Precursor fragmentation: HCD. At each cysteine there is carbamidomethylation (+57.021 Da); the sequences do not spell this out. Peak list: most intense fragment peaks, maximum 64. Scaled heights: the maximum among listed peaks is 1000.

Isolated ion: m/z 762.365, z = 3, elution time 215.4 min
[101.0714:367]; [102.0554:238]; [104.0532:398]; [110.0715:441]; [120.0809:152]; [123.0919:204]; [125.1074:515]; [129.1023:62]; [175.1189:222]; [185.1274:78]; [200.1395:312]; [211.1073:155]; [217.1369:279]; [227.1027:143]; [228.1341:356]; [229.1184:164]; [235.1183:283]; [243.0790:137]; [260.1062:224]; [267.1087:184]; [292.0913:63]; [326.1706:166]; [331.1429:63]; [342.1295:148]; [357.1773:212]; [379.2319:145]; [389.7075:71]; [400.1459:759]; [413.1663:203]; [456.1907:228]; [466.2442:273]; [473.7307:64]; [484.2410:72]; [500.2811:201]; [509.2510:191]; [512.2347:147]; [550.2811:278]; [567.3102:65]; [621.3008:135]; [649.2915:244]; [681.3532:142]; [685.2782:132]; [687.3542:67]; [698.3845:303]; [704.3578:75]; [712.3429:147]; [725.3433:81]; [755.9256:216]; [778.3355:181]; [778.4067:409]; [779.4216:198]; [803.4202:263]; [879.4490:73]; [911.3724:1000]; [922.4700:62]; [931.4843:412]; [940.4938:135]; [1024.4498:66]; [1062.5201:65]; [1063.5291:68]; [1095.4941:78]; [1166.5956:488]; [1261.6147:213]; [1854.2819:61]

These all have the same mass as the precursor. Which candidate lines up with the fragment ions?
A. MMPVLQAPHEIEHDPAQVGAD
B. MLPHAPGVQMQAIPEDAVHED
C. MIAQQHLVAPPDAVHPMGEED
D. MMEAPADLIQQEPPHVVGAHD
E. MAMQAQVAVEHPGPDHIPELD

Pick B, MLPHAPGVQMQAIPEDAVHED.

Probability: 99%
Fragment annotation: 400.1459 (y3), 685.2782 (y6), 911.3724 (y8), 456.1907 (y8^2), 1024.4498 (y9), 1095.4941 (y10), 550.2811 (b5), 704.3578 (b7), 803.4202 (b8), 931.4843 (b9), 466.2442 (b9^2), 1062.5201 (b10), 1261.6147 (b12), 217.1369 (a2), 331.1429 (int(MQA)), 342.1295 (int(PED)), 413.1663 (int(PEDA)), 512.2347 (int(PEDAV)), 649.2915 (int(PEDAVH)), 101.0714 (imm Q), 102.0554 (imm E), 104.0532 (imm M), 110.0715 (imm H), 1063.5291 (b10 iso1)